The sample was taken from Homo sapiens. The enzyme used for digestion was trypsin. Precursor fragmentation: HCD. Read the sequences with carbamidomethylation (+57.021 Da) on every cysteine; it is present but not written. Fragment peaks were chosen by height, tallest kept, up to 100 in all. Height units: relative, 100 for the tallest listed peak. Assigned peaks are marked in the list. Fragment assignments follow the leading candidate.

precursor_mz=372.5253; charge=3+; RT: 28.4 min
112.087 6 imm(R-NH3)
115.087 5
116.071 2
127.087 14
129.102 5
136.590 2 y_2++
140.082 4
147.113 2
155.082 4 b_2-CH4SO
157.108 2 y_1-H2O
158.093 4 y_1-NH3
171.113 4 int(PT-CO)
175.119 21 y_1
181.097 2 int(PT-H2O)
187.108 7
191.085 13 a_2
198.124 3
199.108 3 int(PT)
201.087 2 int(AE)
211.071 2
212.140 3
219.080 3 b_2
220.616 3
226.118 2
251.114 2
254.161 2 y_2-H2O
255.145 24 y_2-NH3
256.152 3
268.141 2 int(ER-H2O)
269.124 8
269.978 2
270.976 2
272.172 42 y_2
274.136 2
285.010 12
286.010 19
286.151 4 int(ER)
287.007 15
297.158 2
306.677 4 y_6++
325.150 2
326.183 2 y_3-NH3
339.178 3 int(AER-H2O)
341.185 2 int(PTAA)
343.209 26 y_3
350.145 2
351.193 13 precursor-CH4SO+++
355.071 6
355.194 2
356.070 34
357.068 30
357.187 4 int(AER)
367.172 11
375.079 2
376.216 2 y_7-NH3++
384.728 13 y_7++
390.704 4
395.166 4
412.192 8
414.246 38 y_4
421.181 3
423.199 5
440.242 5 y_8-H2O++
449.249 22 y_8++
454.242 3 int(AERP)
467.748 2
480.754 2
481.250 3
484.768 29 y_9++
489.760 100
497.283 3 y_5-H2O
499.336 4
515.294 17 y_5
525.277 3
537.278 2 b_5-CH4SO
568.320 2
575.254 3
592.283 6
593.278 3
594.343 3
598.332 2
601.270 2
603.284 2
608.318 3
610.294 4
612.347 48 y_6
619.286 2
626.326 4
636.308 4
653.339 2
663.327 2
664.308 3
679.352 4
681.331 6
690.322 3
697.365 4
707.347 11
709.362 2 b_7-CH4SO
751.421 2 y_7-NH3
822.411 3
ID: M(+15.99)AERPTAAPR (confidence 99%)
From protein: Anillin (ANLN, Q9NQW6) | Species: Homo sapiens | Stretches of unproven order: none